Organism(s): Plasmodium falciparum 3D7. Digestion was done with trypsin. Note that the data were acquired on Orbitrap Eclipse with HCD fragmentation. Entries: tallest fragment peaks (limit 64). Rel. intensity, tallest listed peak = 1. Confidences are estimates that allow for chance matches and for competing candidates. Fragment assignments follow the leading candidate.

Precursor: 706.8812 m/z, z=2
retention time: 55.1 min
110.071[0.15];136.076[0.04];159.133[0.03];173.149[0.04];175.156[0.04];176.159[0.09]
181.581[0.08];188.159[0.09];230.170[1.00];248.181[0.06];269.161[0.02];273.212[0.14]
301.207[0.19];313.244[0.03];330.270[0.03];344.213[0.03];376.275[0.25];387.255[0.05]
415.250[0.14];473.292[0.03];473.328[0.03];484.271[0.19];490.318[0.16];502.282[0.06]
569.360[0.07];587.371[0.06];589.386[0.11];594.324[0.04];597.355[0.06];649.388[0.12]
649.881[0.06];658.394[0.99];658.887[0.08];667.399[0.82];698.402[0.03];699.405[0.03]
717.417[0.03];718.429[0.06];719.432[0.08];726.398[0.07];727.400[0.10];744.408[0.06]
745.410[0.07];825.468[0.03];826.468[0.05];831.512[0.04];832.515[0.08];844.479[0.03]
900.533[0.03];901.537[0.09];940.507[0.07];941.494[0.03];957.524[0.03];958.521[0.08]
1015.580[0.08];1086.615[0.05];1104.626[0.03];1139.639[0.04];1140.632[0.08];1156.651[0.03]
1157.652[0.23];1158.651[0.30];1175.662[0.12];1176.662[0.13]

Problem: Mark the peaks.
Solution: 376.275 is y1+ +K(+229.16) | 490.318 is y2+ +N | 589.386 is y3+ +V | 718.429 is y4+ +E | 831.512 is y5+ +L | 301.207 is b1+ +(+229.16)-A | 415.250 is b2+ +N | 473.292 is y2-NH3+ | 900.533 is y6-H3PO4+ | 484.271 is b3-H3PO4+ | 597.355 is b4-H3PO4+ | 726.398 is b5-H3PO4+ | 825.468 is b6-H3PO4+ | 273.212 is a1+ | 387.255 is a2+ | 230.170 is tag ion

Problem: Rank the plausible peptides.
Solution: {"(+229.16)-ANS(+79.97)LEVNK(+229.16)": 0.99}

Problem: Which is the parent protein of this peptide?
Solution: Myosin E, putative (PF3D7_0613900, C6KSY1), residues 646 to 653.

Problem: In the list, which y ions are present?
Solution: y1, y2, y3, y4 and y5.

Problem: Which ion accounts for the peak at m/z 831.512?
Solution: m/z 831.512 is y5+: the last 5 residues (LEVNK), charge 1+.

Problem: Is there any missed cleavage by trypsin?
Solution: There are none.